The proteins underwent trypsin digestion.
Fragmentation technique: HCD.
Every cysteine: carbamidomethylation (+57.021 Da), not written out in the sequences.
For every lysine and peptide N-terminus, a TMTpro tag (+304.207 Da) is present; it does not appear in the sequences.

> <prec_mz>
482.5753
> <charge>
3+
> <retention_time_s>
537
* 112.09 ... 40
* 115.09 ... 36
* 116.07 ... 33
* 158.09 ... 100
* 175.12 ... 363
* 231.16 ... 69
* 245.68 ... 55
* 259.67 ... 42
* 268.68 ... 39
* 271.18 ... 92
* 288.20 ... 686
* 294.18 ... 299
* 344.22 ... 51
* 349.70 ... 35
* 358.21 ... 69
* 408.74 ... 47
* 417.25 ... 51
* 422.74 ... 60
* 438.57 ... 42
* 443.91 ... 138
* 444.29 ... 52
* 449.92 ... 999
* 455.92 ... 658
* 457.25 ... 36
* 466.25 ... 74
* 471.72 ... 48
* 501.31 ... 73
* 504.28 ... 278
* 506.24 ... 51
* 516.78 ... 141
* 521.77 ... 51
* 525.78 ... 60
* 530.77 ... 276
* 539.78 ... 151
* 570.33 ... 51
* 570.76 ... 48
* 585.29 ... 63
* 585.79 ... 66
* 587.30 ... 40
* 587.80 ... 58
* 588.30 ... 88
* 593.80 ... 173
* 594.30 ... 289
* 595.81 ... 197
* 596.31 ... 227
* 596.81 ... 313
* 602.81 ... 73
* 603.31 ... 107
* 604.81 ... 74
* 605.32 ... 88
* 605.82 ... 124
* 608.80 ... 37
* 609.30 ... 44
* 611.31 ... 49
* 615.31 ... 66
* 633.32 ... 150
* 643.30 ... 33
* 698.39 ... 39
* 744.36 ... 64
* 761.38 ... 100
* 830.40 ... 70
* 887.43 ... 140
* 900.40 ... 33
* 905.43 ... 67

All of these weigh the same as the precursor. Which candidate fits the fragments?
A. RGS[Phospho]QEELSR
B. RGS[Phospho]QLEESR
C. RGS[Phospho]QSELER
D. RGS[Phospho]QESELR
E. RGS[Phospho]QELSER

Select D (RGS[Phospho]QESELR).

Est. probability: 99%
Ions assigned: 175.12 y1, 288.20 y2, 417.25 y3, 504.28 y4, 633.32 y5, 761.38 y6, 231.16 b1²⁺, 259.67 b2²⁺, 471.72 b5²⁺, 158.09 y1-NH3, 271.18 y2-NH3, 615.31 y5-H2O, 744.36 y6-NH3, 830.40 y7-H3PO4, 887.43 y8-H3PO4, 501.31 b2-NH3, 294.18 b3-H3PO4²⁺, 358.21 b4-H3PO4²⁺, 422.74 b5-H3PO4²⁺, 466.25 b6-H3PO4²⁺, 506.24 b6-H2O²⁺, 530.77 b7-H3PO4²⁺, 570.76 b7-H2O²⁺, 449.92 precursor-H3PO4³⁺, 112.09 immonium R-NH3